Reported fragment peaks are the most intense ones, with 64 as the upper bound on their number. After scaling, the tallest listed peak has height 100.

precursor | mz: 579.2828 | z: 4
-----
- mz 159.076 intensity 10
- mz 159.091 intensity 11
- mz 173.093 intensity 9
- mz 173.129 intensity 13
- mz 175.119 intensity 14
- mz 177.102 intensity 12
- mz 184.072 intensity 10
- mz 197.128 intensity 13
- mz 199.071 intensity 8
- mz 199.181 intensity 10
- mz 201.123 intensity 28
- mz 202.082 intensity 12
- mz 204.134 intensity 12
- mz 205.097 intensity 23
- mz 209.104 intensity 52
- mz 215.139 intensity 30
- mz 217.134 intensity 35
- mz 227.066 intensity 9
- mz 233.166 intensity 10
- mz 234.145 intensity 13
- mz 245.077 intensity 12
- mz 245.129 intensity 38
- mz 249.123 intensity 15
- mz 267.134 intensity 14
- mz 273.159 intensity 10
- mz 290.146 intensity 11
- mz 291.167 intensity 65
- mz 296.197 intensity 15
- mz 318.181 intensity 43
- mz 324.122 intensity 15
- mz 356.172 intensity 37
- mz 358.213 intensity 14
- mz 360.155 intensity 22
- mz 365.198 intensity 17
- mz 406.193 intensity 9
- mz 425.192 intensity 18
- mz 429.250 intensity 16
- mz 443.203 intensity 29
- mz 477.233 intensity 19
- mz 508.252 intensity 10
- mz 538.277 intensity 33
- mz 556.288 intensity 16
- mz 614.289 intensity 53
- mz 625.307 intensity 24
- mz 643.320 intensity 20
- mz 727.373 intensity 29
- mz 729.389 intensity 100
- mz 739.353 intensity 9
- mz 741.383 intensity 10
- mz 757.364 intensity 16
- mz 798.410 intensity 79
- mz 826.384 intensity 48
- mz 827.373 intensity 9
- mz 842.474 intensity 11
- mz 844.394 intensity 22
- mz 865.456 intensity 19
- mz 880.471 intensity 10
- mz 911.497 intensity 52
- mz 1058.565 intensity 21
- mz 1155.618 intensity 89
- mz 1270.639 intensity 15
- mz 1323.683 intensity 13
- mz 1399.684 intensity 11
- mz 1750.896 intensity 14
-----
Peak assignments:
mz,ion
204.134,y1
291.167,y2
406.193,y3
477.233,y4
614.289,y5
727.373,y6
798.410,y7
911.497,y8
1058.565,y9
1155.618,y10
1270.639,y11
1399.684,y12
209.104,b2
356.172,b3
443.203,b4
556.288,b5
643.320,b6
757.364,b7
844.394,b8
273.159,y2-H2O
425.192,b4-H2O
538.277,b5-H2O
625.307,b6-H2O
739.353,b7-H2O
826.384,b8-H2O
827.373,b8-NH3
159.076,internal SA
173.129,internal SI-CO
184.072,internal SN-H2O
201.123,internal SI
202.082,internal SN
217.134,internal PF-CO
227.066,internal ED-H2O
245.077,internal ED
245.129,internal PF
358.213,internal PFI
360.155,internal DPF
429.250,internal PFIA
Best candidate: AHFSISNSAEDPFIAIHADSK[+57.0215] - 60%; or AHFSISNSAEDPFIAIHAD[+57.0215]SK - 10%; or something unlisted - 30%
The fragments leave the site open.
Measured neutral mass: 2313.102 Da

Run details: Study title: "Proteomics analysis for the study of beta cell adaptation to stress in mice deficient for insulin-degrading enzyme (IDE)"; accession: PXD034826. Sample species: Mus musculus. Recorded for this sample: strain: NOD; material: pancreatic islets. The proteins were cleaved with trypsin. Instrument of acquisition: timsTOF. The peak lists were processed by MaxQuant, which moves fragments of known charge to their 1+ m/z.